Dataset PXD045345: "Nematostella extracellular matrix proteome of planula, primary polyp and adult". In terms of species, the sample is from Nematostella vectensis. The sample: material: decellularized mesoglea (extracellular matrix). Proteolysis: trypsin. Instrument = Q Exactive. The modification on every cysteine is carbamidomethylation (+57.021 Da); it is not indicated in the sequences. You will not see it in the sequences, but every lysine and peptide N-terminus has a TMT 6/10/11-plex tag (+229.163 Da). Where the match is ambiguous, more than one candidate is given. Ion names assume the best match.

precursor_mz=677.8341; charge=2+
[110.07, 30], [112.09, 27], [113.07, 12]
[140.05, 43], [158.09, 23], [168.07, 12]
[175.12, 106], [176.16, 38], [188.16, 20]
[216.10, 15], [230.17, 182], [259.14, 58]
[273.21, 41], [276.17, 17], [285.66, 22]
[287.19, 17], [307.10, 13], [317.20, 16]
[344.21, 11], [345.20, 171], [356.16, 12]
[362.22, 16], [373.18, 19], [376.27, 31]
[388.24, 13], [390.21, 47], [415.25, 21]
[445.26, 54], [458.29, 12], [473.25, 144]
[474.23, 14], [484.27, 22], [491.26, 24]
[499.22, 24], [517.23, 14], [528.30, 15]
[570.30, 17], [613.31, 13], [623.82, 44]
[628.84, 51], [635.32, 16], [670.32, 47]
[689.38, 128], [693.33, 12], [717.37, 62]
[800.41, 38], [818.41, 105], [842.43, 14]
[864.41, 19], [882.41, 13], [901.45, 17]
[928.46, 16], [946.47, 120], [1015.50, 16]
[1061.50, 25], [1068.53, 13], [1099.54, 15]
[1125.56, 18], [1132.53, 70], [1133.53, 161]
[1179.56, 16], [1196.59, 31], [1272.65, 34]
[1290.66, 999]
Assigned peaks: 112.09 = imm(R-NH3), 158.09 = y1-NH3+, 175.12 = y1+, 230.17 = intact tag, 259.14 = y2-NH3+, 276.17 = y2+, 317.20 = a1+, 345.20 = b1+, 373.18 = y3-NH3+, 390.21 = y3+, 445.26 = a2+, 473.25 = b2+, 474.23 = y4-NH3+, 491.26 = y4+, 570.30 = b3+, 689.38 = a4+, 717.37 = b4+, 800.41 = b5-CH4SO+, 818.41 = y7-CH4SO+, 864.41 = b5+, 882.41 = y7+, 901.45 = b6-CH4SO+, 946.47 = y8-CH4SO+, 1015.50 = b7-CH4SO+, 1061.50 = b7-H2O+
Leading candidate: DQPFM[+15.9949]TNTR [99%]
Backbone bonds with an ion: 8 of 8 | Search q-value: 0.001 | Taxon: Nematostella vectensis | Precursor neutral mass: 1353.654 Da | Residues the ladder does not order: none